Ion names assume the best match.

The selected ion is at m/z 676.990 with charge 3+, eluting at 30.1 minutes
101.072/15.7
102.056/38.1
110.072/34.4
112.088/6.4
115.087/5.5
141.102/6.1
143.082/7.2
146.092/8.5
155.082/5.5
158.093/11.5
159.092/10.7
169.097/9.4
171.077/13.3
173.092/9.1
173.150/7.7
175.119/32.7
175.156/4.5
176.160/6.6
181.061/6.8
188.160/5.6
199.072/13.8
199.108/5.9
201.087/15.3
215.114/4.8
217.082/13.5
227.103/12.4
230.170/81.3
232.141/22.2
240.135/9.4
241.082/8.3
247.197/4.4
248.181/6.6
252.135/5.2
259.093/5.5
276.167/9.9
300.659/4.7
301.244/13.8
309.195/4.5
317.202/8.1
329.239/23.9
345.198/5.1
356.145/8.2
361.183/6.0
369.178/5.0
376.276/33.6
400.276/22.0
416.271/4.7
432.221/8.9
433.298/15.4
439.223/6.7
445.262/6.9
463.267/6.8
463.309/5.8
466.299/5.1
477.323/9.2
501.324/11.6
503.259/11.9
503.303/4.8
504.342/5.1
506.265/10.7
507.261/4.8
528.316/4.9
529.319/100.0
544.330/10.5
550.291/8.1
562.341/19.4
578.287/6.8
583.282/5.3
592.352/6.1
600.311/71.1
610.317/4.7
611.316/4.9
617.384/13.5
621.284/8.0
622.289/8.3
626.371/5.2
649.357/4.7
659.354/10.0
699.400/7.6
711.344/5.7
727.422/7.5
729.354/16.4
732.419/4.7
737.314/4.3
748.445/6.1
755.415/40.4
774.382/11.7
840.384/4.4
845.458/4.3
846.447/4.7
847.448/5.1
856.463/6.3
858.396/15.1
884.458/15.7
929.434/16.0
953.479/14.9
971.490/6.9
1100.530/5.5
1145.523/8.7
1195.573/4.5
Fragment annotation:
- y1, 175.119
- y2, 232.141
- y3, 361.183
- y4, 432.221
- y5, 503.259
- y5^2, 252.135
- y6, 600.311
- y6^2, 300.659
- y7, 729.354
- y8, 858.396
- y9, 929.434
- b1, 329.239
- b2, 400.276
- b3, 529.319
- b4, 626.371
- b5, 755.415
- b6, 884.458
- b7, 971.490
- b8, 1100.530
- y1-NH3, 158.093
- y2-NH3, 215.114
- y6-NH3, 583.282
- y7-H2O, 711.344
- y8-H2O, 840.384
- b7-H2O, 953.479
- a1, 301.244
- a3, 501.324
- a5, 727.422
- a6, 856.463
- int. AA-CO, 115.087
- int. PA-CO, 141.102
- int. AA, 143.082
- int. PA, 169.097
- int. AE-CO, 173.092
- int. ES-H2O, 199.072
- int. EP-CO, 199.108
- int. AE, 201.087
- int. ES, 217.082
- int. EP, 227.103
- int. PAA, 240.135
- int. EE-H2O, 241.082
- int. EE, 259.093
- int. EPE, 356.145
- int. EPAA, 369.178
- immonium E, 102.056
- immonium R-NH3, 112.088
- cleaved tag, 230.170
Peptide matches:
#1 (tmt)-VAEPEESEAEEPAAEGR (very strong)
Calculated mass: 2027.9486 Da
Cleavages seen: 16 of 16
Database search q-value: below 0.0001
Protein's organism: Mus musculus

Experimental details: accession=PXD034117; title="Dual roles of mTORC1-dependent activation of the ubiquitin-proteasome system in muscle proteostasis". The sample analysed here came from Mus musculus. Experimental condition: material: skeletal muscle. Digestion protease: trypsin. The measurements were made on Q Exactive HF.